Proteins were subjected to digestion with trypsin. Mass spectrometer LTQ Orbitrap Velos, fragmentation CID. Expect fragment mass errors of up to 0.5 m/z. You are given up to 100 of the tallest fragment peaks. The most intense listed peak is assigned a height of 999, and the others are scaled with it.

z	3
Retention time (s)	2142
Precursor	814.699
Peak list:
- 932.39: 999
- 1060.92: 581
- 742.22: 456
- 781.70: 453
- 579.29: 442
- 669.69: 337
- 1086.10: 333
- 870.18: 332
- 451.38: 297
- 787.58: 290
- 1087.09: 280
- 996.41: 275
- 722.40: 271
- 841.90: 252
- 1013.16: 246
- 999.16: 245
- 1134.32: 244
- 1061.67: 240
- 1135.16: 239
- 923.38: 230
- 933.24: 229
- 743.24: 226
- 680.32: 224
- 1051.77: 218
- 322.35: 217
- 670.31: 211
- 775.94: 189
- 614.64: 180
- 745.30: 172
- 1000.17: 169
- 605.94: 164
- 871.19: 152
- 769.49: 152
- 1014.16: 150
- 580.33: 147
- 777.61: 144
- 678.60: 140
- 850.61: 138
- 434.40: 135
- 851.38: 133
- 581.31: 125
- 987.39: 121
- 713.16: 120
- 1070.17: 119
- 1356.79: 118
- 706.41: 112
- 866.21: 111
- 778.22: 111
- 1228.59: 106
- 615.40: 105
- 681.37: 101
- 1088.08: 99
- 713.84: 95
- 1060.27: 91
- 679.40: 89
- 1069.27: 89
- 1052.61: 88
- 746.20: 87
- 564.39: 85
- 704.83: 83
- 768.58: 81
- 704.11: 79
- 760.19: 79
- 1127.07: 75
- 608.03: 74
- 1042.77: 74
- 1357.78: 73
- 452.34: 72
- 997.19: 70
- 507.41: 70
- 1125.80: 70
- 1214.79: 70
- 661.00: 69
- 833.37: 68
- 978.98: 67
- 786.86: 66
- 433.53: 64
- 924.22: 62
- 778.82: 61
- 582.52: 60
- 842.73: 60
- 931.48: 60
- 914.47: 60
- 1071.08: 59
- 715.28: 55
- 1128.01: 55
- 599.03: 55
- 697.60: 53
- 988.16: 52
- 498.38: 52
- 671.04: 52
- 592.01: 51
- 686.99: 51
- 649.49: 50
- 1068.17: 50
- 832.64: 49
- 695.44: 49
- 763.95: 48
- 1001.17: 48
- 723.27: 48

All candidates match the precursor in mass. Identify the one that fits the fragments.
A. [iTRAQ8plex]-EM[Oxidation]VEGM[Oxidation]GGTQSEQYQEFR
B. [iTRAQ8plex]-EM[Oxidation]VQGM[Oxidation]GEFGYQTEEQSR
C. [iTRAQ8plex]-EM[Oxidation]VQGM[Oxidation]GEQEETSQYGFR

The answer is A. Looking at matched b and y ions, we get 21 for A, 6 for B and 9 for C.

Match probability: 99%
Peaks accounted for: 579.29 -> y4, 742.22 -> y5, 870.18 -> y6, 999.16 -> y7, 1086.10 -> y8, 686.99 -> y11²⁺, 715.28 -> y12²⁺, 931.48 -> y16²⁺, 680.32 -> b3, 866.21 -> b5, 1013.16 -> b6, 1070.17 -> b7, 1228.59 -> b9, 614.64 -> b9²⁺, 678.60 -> b10²⁺, 722.40 -> b11²⁺, 786.86 -> b12²⁺, 850.61 -> b13²⁺, 932.39 -> b14²⁺, 1060.92 -> b16²⁺, 1134.32 -> b17²⁺, 1069.27 -> y8-NH3, 669.69 -> b10-H2O²⁺, 841.90 -> b13-H2O²⁺, 987.39 -> b15-H2O²⁺, 580.33 -> y4+i, 681.37 -> b3+i, 743.24 -> y5+i, 871.19 -> y6+i, 1000.17 -> y7+i, 1014.16 -> b6+i, 1071.08 -> b7+i, 1087.09 -> y8+i